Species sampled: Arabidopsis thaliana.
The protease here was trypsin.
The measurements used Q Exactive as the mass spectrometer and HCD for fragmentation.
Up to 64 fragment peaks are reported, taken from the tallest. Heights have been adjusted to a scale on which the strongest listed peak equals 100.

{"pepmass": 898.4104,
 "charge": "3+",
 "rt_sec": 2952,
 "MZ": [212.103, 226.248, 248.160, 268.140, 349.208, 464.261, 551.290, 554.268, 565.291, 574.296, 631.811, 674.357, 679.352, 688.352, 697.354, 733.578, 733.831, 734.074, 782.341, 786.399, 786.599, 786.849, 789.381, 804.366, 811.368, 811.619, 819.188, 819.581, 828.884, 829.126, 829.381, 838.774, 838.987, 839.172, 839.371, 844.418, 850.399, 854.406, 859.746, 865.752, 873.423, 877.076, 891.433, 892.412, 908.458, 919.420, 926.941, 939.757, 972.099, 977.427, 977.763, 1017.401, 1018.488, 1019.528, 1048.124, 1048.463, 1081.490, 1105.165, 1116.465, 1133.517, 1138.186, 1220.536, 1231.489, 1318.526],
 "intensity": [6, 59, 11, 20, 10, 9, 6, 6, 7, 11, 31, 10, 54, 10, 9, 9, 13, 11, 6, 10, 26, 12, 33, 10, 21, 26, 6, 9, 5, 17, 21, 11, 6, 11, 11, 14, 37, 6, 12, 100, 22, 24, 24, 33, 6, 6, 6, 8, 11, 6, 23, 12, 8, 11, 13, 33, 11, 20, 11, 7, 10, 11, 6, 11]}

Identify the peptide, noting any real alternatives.
[Gln->pyro-Glu]-QRPVSQPDKQDLSDVS[Phospho]PM[Oxidation]QETTK 0.99

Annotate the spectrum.
| m/z | ion |
|---|---|
| 248.160 | y2+ |
| 268.140 | b2+ |
| 349.208 | y3+ |
| 464.261 | b4+ |
| 551.290 | b5+ |
| 565.291 | b10-H2O++ |
| 574.296 | b10++ |
| 631.811 | b11++ |
| 679.352 | b6+ |
| 688.352 | b12++ |
| 697.354 | internal-PDKQDL |
| 786.399 | y7-CH4SO+ |
| 789.381 | b14++ |
| 850.399 | y7+ |
| 865.752 | precursor-H3PO4+++ |
| 873.423 | b8-H2O+ |
| 877.076 | precursor-CH4SO+++ |
| 891.433 | b8+ |
| 892.412 | precursor-H2O+++ |
| 919.420 | y8-H3PO4+ |
| 1017.401 | y8+ |
| 1018.488 | y9-H3PO4+ |
| 1019.528 | b9+ |
| 1116.465 | y9+ |
| 1133.517 | y10-H3PO4+ |
| 1220.536 | y11-H3PO4+ |
| 1231.489 | y10+ |
| 1318.526 | y11+ |

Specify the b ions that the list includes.
b2, b4, b5, b6, b8, b9, b10, b11, b12 and b14.